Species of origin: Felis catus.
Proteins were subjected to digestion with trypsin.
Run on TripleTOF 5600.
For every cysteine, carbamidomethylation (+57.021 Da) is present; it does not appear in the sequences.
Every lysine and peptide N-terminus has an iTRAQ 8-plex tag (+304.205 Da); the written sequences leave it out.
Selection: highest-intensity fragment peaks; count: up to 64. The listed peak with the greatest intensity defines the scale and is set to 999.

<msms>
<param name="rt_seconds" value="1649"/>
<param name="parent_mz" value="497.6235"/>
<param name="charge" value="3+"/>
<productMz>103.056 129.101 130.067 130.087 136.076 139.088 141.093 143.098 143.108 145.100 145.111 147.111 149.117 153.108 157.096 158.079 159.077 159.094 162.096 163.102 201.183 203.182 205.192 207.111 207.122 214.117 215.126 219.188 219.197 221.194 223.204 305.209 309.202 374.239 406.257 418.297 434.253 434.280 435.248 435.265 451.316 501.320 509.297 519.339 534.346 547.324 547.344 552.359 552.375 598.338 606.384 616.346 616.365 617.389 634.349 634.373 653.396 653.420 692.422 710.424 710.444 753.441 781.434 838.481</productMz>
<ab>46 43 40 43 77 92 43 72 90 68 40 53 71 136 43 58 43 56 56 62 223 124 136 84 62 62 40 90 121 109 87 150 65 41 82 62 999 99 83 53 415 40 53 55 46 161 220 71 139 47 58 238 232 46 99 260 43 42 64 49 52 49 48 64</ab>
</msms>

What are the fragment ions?
- y(1) +K, 451.316
- y(2) +T, 552.359
- y(3) +T, 653.420
- y(4) +G, 710.444
- b(1) +E, 434.253
- b(2) +I, 547.344
- b(3) +S, 634.373
- b(4) +F, 781.434
- y(2)-H2O, 534.346
- y(4)-H2O, 692.422
- b(3)-H2O, 616.365
- a(1), 406.257
- a(2), 519.339
- a(3), 606.384
- a(4), 753.441
- int GT, 159.077

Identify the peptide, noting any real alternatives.
EISFGTTK (99%)

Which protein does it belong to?
T-complex protein 1 subunit epsilon (CCT5, A0ABI7YZ56), residues 361 to 368 (other genes whose proteins hold it: 1).

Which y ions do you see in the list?
y1, y2, y3 and y4.